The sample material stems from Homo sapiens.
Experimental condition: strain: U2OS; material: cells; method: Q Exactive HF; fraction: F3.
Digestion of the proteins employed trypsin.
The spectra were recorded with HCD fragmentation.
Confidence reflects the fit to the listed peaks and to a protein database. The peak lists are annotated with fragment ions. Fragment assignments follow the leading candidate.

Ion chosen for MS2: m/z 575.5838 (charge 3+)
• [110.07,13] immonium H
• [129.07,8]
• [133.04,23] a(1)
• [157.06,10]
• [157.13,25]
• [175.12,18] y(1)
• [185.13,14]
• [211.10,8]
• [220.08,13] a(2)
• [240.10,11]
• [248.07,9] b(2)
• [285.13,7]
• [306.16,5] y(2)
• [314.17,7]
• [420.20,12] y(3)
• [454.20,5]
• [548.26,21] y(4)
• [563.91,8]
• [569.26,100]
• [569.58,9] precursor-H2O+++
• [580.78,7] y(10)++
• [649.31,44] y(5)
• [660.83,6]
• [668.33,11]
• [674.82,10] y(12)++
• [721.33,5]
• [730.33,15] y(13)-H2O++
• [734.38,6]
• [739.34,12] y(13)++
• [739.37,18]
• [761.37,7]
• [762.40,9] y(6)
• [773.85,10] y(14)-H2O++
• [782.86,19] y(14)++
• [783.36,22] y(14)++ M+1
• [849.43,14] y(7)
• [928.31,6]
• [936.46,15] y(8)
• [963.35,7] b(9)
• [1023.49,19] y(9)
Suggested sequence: C(cam)SETSHSSSLTQNMR
ID confidence: secure
Not ruled out: none in contention
PTMs: carbamidomethylation on C1 | Molecular formula: C65H109N23O28S2 | Calculated mass: 1723.7254 Da | Explained intensity: 55% | Bond coverage: 13 of 14 | Protein match: Zinc finger protein 180 (ZNF180, Q9UJW8) | Taxon: Homo sapiens | Measured neutral mass: 1723.730 Da